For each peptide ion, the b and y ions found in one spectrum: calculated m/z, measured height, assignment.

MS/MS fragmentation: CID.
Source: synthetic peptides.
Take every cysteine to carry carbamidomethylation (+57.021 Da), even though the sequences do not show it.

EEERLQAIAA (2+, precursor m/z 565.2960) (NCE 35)
161.0921 30 y2
274.1761 30 y3
345.2133 50 y4
428.7116 70 b7^2+
473.2718 40 y5
485.2536 559 b8^2+
520.7722 999 b9^2+
657.3203 20 b5
785.3788 100 b6
856.4159 100 b7
969.5000 350 b8

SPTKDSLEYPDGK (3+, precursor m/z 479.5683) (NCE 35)
147.1128 10 y1
185.0921 160 b2
204.1343 400 y2
208.6106 100 y4^2+
286.1397 20 b3
290.1423 220 y5^2+
308.6505 20 b6^2+
319.1612 50 y3
354.6636 50 y6^2+
365.1925 210 b7^2+
411.2056 30 y7^2+
414.2347 60 b4
416.2140 999 y4
429.7138 350 b8^2+
454.7216 20 y8^2+
511.2455 370 b9^2+
512.2351 40 y9^2+
529.2617 30 b5
559.7719 20 b10^2+
576.2826 50 y10^2+
579.2773 809 y5
616.2937 70 b6
617.2853 729 b11^2+
626.8064 639 y11^2+
645.7961 20 b12^2+
675.3328 80 y12^2+
708.3199 599 y6
729.3777 190 b7
821.4039 20 y7
858.4203 310 b8
1021.4836 120 b9
1023.4630 20 y9

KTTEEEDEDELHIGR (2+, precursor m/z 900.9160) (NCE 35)
331.1976 20 b3
345.2245 130 y3
417.1798 10 b7^2+
460.2402 40 b4
482.2834 500 y4
484.7434 20 y8^2+
542.2569 30 y9^2+
589.2828 90 b5
595.3674 470 y5
606.7782 20 y10^2+
671.2995 50 y11^2+
718.3254 130 b6
724.4100 909 y6
728.8074 50 b12^2+
735.8208 50 y12^2+
785.3494 100 b13^2+
786.3446 999 y13^2+
833.3523 669 b7
836.8685 400 y14^2+
839.4370 410 y7
962.3949 90 b8
968.4796 829 y8
1077.4219 539 b9
1083.5065 500 y9
1206.4645 160 b10
1212.5491 490 y10
1319.5485 250 b11
1341.5917 430 y11
1456.6074 230 b12
1470.6343 130 y12
1569.6915 310 b13
1571.6820 180 y13
1626.7129 60 b14
1672.7296 90 y14

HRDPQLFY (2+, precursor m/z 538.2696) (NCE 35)
182.0812 60 y1
294.1673 50 b2
317.6564 110 b5^2+
329.1496 150 y2
374.1985 400 b6^2+
409.1942 100 b3
442.2336 20 y3
447.7327 999 b7^2+
506.2470 30 b4
634.3056 110 b5
667.3450 70 y5
747.3896 270 b6
782.3719 40 y6
894.4581 100 b7
938.4730 20 y7

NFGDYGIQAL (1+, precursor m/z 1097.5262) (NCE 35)
331.1976 10 y3
434.1670 20 b4
444.2816 10 y4
501.3031 20 y5
597.2303 40 b5
654.2518 50 b6
664.3665 110 y6
767.3359 430 b7
779.3934 30 y7
836.4149 150 y8
895.3945 440 b8
966.4316 999 b9
983.4833 90 y9

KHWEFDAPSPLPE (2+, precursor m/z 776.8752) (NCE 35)
245.1132 300 y2
266.1612 20 b2
358.1973 10 y3
452.2405 30 b3
455.2500 90 y4
457.7114 10 b7^2+
506.2378 20 b8^2+
542.2820 30 y5
549.7538 20 b9^2+
581.2831 80 b4
598.2802 40 b10^2+
639.3348 170 y6
654.8222 300 b11^2+
703.3486 370 b12^2+
710.3719 260 y7
712.8277 170 y12^2+
728.3515 200 b5
825.3989 50 y8
843.3784 180 b6
914.4155 250 b7
972.4673 90 y9
1011.4683 50 b8
1098.5004 220 b9
1101.5099 30 y10
1195.5531 20 b10
1287.5892 50 y11
1308.6372 999 b11

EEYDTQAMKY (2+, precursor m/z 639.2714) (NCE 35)
182.0812 75 y1
259.0925 87 b2
310.1761 999 y2
422.1558 25 b3
441.2166 312 y3
510.2288 312 y8^2+
512.2537 512 y4
537.1827 25 b4
548.7344 175 b9^2+
574.7501 25 y9^2+
741.3600 225 y6
766.2890 62 b6
837.3261 62 b7
856.3869 262 y7
968.3666 425 b8
1019.4503 275 y8
1096.4615 112 b9
1148.4928 62 y9

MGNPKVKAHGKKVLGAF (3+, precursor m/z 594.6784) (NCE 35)
189.0692 19 b2
237.1234 38 y2
303.1122 96 b3
400.1649 19 b4
407.2289 38 y4
410.2580 38 y8^2+
413.7338 38 b8^2+
478.7874 211 y9^2+
482.2633 384 b9^2+
506.2973 38 y5
510.7740 77 b10^2+
514.3060 173 y10^2+
528.2599 77 b5
574.8215 134 b11^2+
578.3535 115 y11^2+
627.3283 115 b6
634.3923 58 y6
638.8690 58 b12^2+
688.4032 96 b13^2+
691.9352 77 y13^2+
740.4615 999 y14^2+
744.9452 307 b14^2+
755.4233 77 b7
762.4872 58 y7
773.4559 288 b15^2+
797.4830 96 y15^2+
808.9745 365 b16^2+
819.5087 211 y8
826.4604 327 b8
956.5676 38 y9
1027.6047 19 y10

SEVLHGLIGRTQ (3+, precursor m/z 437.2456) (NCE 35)
147.0764 10 y1
217.0819 220 b2
287.6690 90 y5^2+
316.1503 40 b3
368.7030 90 b7^2+
372.7218 10 y7^2+
404.2252 50 y3
425.2451 170 b8^2+
429.2344 20 b4
441.2512 40 y8^2+
461.2467 270 y4
497.7932 160 y9^2+
547.3275 999 y10^2+
574.3307 150 y5
582.3302 40 b11^2+
611.8488 40 y11^2+
736.3988 70 b7
744.4363 30 y7

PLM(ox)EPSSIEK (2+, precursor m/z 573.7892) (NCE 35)
211.1441 171 b2
276.1554 86 y2
358.1795 285 b3
468.7208 114 y8^2+
476.2715 57 y4
487.2221 342 b4
525.2628 228 y9^2+
563.3035 86 y5
660.3563 828 y6
671.3069 57 b6
758.3389 143 b7
789.3989 514 y7
871.4230 57 b8
936.4343 999 y8
1000.4656 114 b9
1049.5183 114 y9

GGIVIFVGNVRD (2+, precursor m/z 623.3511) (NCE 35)
228.1343 90 b3
290.1459 170 y2
327.2027 240 b4
389.2143 100 y3
440.2867 360 b5
460.2534 20 y8^2+
503.2572 300 y4
509.7876 70 y9^2+
556.8324 789 b11^2+
560.2787 999 y5
566.3297 30 y10^2+
587.3552 340 b6
594.8404 50 y11^2+
659.3471 450 y6
686.4236 679 b7
743.4450 290 b8
806.4155 859 y7
857.4880 110 b9
919.4996 390 y8
956.5564 200 b10
1018.5680 70 y9